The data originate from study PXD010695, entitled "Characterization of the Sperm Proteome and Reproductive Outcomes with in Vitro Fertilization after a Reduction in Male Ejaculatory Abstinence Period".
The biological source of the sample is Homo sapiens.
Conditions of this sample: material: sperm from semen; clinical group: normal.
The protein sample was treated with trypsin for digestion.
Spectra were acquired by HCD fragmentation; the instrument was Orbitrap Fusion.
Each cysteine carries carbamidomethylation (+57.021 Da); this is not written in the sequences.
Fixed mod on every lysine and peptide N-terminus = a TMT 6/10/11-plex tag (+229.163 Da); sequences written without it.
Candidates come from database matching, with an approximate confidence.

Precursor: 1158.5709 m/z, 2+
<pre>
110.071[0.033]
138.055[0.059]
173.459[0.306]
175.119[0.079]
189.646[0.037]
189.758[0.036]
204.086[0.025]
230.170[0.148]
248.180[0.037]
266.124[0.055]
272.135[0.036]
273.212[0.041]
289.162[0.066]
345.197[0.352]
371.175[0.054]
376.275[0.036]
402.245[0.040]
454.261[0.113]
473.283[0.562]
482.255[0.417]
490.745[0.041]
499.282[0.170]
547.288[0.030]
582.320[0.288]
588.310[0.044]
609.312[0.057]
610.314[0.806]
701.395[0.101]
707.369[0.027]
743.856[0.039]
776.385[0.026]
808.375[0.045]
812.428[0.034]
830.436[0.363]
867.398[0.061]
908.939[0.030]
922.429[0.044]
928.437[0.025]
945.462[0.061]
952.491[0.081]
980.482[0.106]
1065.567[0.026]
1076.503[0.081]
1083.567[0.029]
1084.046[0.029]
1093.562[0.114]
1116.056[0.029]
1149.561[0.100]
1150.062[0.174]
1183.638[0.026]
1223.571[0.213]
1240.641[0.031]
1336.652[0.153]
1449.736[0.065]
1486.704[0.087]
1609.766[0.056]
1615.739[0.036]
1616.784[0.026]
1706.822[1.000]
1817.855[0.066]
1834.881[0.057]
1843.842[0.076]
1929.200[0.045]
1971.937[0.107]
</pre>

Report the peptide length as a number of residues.
A total of 18 residues.

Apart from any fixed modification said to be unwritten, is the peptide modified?
Negative.

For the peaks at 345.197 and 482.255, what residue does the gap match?
Taking the difference yields 137.058, in agreement with histidine (H), residue mass 137.059.

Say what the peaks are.
110.07: immonium H
175.12: y1
230.17: intact tag
266.12: int(HQ)
272.14: y3-NH3
289.16: y3
345.20: b1
371.18: int(PCI)
402.25: y4
454.26: a2
473.28: y5
482.26: b2
582.32: a3
588.31: y6
610.31: b3
701.40: y7
707.37: b4
743.86: b10++
808.38: b11++
812.43: y8-H2O
830.44: y8
867.40: b5
908.94: y16-H2O++
922.43: b13++
928.44: y9-NH3
945.46: y9
952.49: a6
980.48: b6
1065.57: a7
1076.50: y10
1093.56: b7
1149.56: p-H2O++
1150.06: p-NH3++
1223.57: y11
1240.64: b8
1336.65: y12
1449.74: y13
1486.70: b10
1609.77: y14
1615.74: b11
1706.82: y15
1817.86: y16-NH3
1834.88: y16
1843.84: b13
1971.94: y17

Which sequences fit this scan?
DHQPCIIFMDEIDAIGGR
Confidence: 99%

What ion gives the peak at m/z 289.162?
The ion y3 accounts for m/z 289.162: the last 3 residues (GGR), charge 1+.

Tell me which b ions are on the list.
b1, b2, b3, b4, b5, b6, b7, b8, b10, b11 and b13.

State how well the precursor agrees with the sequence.
That is an error of +1.3 ppm, since the calculated m/z is 1158.5693.

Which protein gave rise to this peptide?
26S proteasome regulatory subunit 10B (PSMC6, P62333), residues 224 to 241.